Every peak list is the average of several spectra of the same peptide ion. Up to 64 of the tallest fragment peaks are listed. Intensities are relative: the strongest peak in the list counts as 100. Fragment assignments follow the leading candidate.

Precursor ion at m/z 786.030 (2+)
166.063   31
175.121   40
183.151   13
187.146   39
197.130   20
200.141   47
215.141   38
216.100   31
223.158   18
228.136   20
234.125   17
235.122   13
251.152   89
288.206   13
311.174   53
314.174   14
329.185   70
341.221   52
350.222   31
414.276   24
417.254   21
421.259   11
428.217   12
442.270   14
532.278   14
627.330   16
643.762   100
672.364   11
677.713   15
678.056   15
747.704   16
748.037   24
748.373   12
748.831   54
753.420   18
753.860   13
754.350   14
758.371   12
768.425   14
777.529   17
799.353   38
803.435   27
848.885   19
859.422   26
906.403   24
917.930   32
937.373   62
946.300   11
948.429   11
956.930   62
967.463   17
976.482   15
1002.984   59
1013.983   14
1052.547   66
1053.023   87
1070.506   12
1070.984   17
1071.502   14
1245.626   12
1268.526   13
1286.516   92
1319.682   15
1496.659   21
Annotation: 175.121 y1; 288.206 y2; 777.529 precursor-NH3++
Peptide: KIVIRPLPGLPVIR (60%); or other (40%)

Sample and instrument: Derived from Escherichia coli. Peptides were fragmented with HCD.